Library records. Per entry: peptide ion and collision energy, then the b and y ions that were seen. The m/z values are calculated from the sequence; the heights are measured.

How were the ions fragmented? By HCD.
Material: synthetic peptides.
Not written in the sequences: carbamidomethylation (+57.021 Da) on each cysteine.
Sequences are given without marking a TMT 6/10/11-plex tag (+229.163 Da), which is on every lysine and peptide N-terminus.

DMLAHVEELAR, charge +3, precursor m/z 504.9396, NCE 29
175.119 43 y1
246.156 5 y2
345.197 18 b1
359.240 12 y3
399.212 100 b5^2
427.230 39 y7^2
448.747 20 b6^2
462.749 8 y8^2
476.238 9 b2
488.283 22 y4
513.268 17 b7^2
577.789 17 b8^2
589.322 25 b3
617.325 79 y5
634.331 6 b9^2
660.359 93 b4
716.394 71 y6
797.418 7 b5
853.453 9 y7
924.490 3 y8

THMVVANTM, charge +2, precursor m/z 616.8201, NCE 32
150.058 9 y1
251.106 23 y2
331.218 5 b1
349.696 93 b4^2
365.149 2 y3
399.231 64 b5^2
434.749 32 b6^2
468.277 51 b2
491.771 18 b7^2
542.295 7 b8^2
599.317 81 b3
698.386 100 b4
797.454 69 b5
868.491 43 b6
982.534 23 b7

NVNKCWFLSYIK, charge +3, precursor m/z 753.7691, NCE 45
344.213 70 b1
376.276 100 y1
443.282 27 b2
457.795 12 b4^2
489.360 37 y2
537.810 28 b5^2
557.324 29 b3
630.850 16 b6^2
652.423 16 y3
704.384 22 b7^2
739.455 33 y4
760.926 6 b8^2
852.539 18 y5
999.608 8 y6

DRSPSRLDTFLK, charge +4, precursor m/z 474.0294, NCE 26
245.184 2 y2^2
251.153 9 b2^2
294.669 5 b3^2
310.177 1 b6^3
345.197 3 b1
376.276 17 y1
386.214 100 b8^3
419.896 5 b9^3
468.919 5 b10^3
489.360 12 y2
506.614 4 b11^3
516.974 8 y11^3
578.817 1 b8^2
636.428 3 y3
653.390 6 y9^2
696.906 5 y10^2
737.476 20 y4

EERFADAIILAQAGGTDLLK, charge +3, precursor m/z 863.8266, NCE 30
376.276 11 y1
489.248 8 b6^2
489.360 7 y2
524.767 2 b7^2
581.309 8 b8^2
602.444 6 y3
637.851 16 b9^2
694.393 18 b10^2
717.471 4 y4
729.911 16 b11^2
793.941 16 b12^2
818.518 3 y5
829.459 13 b13^2
857.970 4 b14^2
864.509 100 y15^2
875.540 6 y6
886.481 2 b15^2
932.561 21 y7
937.004 2 b16^2
977.489 2 b6
994.518 4 b17^2
1003.599 12 y8
1048.526 1 b7
1051.060 2 b18^2
1107.602 1 b19^2
1131.657 5 y9
1161.610 3 b8
1202.694 6 y10
1274.694 3 b9
1315.778 2 y11
1387.778 2 b10
1458.815 2 b11

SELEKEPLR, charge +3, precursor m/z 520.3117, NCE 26
175.119 38 y1
317.202 2 b1
385.256 41 y3
436.282 19 y5^2
446.245 11 b2
500.803 1 y6^2
514.298 12 y4
523.318 12 b5^2
557.345 18 y7^2
559.329 4 b3
587.840 100 b6^2
621.866 2 y8^2
636.366 6 b7^2
688.371 8 b4
692.908 48 b8^2

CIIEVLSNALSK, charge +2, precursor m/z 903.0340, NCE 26
376.276 44 y1
390.201 56 b1
463.308 67 y2
503.285 78 b2
576.392 33 y3
616.369 67 b3
647.429 22 y4
745.412 89 b4
761.472 33 y5
844.480 100 b5
848.504 100 y6
957.564 78 b6
961.588 89 y7
1044.596 22 b7
1060.656 56 y8
1158.639 11 b8
1189.699 67 y9
1229.676 33 b9
1302.783 67 y10
1342.760 33 b10
1415.867 22 y11
1429.792 22 b11

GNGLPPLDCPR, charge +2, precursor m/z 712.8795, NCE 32
175.119 18 y1
272.172 9 y2
401.235 9 b2
432.202 91 y3
458.256 36 b3
571.340 100 b4
854.419 55 y7
993.557 27 b8